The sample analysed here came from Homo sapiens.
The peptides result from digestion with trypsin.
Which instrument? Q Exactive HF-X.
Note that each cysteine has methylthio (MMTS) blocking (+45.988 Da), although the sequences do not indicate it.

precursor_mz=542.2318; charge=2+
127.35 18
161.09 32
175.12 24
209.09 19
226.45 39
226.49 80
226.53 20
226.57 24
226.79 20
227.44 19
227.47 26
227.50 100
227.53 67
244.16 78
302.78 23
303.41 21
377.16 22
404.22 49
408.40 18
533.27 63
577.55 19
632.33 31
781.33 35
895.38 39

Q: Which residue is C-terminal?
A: Arginine, written R.

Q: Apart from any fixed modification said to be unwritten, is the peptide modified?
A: Modifications to report: none.

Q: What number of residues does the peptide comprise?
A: Length: 10 residues.

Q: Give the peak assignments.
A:
175.12: y1 +R
404.22: y4 +GTA
533.27: y5 +E
632.33: y6 +V
781.33: y7 +C
895.38: y8 +N
161.09: a2

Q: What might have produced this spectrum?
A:
* STNCVEGTAR: near certain